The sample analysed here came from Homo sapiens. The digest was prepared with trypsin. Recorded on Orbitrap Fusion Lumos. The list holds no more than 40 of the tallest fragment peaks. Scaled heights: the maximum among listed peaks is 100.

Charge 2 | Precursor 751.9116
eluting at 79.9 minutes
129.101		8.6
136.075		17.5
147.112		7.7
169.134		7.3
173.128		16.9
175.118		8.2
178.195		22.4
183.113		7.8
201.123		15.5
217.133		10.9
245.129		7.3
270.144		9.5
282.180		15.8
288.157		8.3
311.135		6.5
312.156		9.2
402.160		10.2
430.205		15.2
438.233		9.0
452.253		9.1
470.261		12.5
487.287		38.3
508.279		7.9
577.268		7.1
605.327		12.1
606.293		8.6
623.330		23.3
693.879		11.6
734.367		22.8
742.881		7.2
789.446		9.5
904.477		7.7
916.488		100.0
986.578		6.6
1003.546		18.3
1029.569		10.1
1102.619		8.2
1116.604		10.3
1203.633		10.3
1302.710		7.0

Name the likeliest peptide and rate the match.
VTVSSLPGFQPVGSK
Match probability: 0.99

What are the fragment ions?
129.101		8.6 y1-H2O
136.075		17.5 ?
147.112		7.7 y1
169.134		7.3 ?
173.128		16.9 a2
175.118		8.2 ?
178.195		22.4 ?
183.113		7.8 b2-H2O
201.123		15.5 b2
217.133		10.9 ?
245.129		7.3 ?
270.144		9.5 int(TVS-H2O)
282.180		15.8 b3-H2O
288.157		8.3 int(TVS)
311.135		6.5 ?
312.156		9.2 ?
402.160		10.2 ?
430.205		15.2 int(PGFQ)
438.233		9.0 ?
452.253		9.1 ?
470.261		12.5 y5-NH3
487.287		38.3 y5
508.279		7.9 ?
577.268		7.1 ?
605.327		12.1 ?
606.293		8.6 ?
623.330		23.3 ?
693.879		11.6 ?
734.367		22.8 ?
742.881		7.2 ?
789.446		9.5 ?
904.477		7.7 ?
916.488		100.0 y9
986.578		6.6 ?
1003.546		18.3 ?
1029.569		10.1 y10
1102.619		8.2 ?
1116.604		10.3 y11
1203.633		10.3 y12
1302.710		7.0 y13

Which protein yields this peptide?
Purkinje cell protein 2 homolog (PCP2, Q8IVA1), residues 83 to 97.